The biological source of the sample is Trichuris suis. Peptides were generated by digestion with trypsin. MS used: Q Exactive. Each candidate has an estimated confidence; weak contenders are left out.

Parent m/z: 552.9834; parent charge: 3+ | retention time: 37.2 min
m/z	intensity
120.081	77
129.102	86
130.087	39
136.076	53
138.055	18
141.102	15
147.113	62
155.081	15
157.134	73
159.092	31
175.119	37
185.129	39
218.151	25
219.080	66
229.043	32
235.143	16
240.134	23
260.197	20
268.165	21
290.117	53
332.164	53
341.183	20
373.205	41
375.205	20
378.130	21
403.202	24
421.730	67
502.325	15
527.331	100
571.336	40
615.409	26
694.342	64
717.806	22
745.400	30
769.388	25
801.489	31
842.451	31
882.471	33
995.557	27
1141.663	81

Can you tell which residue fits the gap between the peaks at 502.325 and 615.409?
With a residue mass of 113.084, leucine or isoleucine (L/I) matches the gap of 113.084.

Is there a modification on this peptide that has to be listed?
Yes, the following: oxidation on M3.

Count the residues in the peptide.
14 residues long.

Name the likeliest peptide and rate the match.
#1 LAM(ox)AIPDKWIELLK [99%]

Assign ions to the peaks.
147.113: y1
260.197: y2
502.325: y4
615.409: y5
801.489: y6
1141.663: y9
571.336: y9(2+)
185.129: b2
332.164: b3
403.202: b4
129.102: y1-H2O
130.087: y1-NH3
268.165: b3-CH4SO
157.134: a2
375.205: a4
290.117: internal-AM(ox)A
341.183: internal-PDK
769.388: internal-PDKWIE
159.092: imm. W

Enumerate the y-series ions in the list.
y1, y2, y4, y5, y6 and y9.

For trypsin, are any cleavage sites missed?
Cleavage did not occur after K8; the total is 1.